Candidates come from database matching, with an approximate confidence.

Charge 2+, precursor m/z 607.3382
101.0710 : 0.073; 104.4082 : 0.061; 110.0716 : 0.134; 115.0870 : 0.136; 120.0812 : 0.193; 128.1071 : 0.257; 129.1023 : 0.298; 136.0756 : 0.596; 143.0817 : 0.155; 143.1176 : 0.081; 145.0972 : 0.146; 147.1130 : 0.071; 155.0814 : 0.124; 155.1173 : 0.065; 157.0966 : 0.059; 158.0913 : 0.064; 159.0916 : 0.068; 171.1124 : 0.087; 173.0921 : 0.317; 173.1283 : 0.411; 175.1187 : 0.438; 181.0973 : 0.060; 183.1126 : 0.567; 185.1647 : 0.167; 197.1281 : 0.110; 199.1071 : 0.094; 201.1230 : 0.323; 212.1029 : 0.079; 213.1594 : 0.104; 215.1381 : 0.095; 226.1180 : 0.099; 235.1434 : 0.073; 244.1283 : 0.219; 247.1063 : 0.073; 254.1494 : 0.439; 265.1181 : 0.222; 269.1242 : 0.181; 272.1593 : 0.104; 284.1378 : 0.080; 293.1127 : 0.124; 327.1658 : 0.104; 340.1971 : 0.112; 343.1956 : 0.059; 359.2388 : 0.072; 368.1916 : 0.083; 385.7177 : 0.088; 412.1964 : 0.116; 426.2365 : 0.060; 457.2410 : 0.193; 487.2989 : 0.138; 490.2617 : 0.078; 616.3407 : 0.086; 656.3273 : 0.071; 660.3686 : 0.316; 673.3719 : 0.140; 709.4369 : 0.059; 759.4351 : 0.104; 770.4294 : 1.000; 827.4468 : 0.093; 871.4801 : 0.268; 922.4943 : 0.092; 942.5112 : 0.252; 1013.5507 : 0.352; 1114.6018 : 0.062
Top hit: VTAATPWQLAR [99%]
Modifications: none; Intensity explained: 60%; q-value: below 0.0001; Source protein: Urease accessory protein UreE (ureE, Q7WFF2); Observed mass: 1212.662 Da
Identified fragments:
* 770.4294 = y6
* 183.1126 = b2-H2O
* 254.1494 = b3-H2O
* 175.1187 = y1
* 173.1283 = a2
* 1013.5507 = y9
* 201.1230 = b2
* 173.0921 = int TA
* 871.4801 = y7
* 942.5112 = y8
* 244.1283 = int TAA
* 143.0817 = int AA
* 145.0972 = int TA-CO
* 673.3719 = y5
* 487.2989 = y4
* 115.0870 = int AA-CO
* 155.0814 = int TA-H2O
* 412.1964 = int PWQ
* 272.1593 = b3
* 226.1180 = int TAA-H2O
* 199.1071 = int TP
* 385.7177 = y6(2+)
* 171.1124 = int TP-CO
* 284.1378 = int PW
* 101.0710 = immonium Q
* 359.2388 = y3
* 159.0916 = immonium W
* 158.0913 = y1-NH3
* 1114.6018 = y10
* 426.2365 = b5-H2O
* 181.0973 = int TP-H2O
* 343.1956 = b4

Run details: The sample analysed here came from Bordetella bronchiseptica. Recorded for this sample: material: cells; medium: Stainer-Scholte medium. Proteolytic enzyme: trypsin. The peptides were measured on Q Exactive.